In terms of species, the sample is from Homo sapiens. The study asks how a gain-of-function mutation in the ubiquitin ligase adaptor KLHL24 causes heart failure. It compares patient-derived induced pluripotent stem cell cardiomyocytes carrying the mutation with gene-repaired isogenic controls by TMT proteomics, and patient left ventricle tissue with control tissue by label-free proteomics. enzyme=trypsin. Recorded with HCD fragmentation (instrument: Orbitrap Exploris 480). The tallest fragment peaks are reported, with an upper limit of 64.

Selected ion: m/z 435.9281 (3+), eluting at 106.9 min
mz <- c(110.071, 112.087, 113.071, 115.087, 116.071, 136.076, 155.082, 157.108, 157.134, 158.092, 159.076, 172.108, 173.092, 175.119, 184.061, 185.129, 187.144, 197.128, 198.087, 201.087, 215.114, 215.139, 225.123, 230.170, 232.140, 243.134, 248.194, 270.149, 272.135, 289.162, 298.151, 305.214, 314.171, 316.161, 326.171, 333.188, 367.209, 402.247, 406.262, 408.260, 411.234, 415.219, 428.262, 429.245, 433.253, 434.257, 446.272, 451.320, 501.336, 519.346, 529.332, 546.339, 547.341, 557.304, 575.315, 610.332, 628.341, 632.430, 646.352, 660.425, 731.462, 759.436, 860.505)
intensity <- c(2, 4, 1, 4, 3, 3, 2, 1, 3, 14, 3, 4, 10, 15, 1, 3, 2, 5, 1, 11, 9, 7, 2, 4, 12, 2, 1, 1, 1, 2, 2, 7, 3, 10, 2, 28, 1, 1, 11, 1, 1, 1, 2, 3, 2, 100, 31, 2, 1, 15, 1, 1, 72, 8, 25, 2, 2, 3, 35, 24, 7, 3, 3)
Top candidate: (tmtpro)-EILAELTGR
Est. probability: 99%
Other contenders: none found
Mods: a TMTpro tag on the N-terminus | Chemical formula: C51[13C]7H101N13[15N]2O18 | Monoisotopic mass: 1304.7625 Da | Explained intensity: 91% | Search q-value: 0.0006 | From protein: Pyruvate dehydrogenase E1 component subunit alpha, somatic form, mitochondrial (PDHA1, P08559) | Location: 133-141 | Neutral mass: 1304.762 Da
Assignments: 112.087 Imm-R-NH3 | 157.108 y1-H2O | 157.134 int(LA-CO) | 158.092 y1-NH3 | 159.076 int(TG) | 173.092 int(AE-CO) | 175.119 y1 | 185.129 int(LA) | 187.144 int(LT-CO) | 197.128 int(LT-H2O) | 201.087 int(AE) | 215.114 y2-NH3 | 215.139 int(LT) | 225.123 int(EL-H2O) | 232.140 y2 | 243.134 int(EL) | 305.214 tag ion | 314.171 int(LAE) | 316.161 y3-NH3 | 333.188 y3 | 406.262 a1 | 415.219 int(AELT) | 428.262 y4-H2O | 429.245 y4-NH3 | 434.257 b1 | 446.272 y4 | 519.346 a2 | 529.332 b2-H2O | 547.341 b2 | 557.304 y5-H2O | 575.315 y5 | 628.341 y6-H2O | 632.430 a3 | 646.352 y6 | 660.425 b3 | 731.462 b4 | 759.436 y7 | 860.505 b5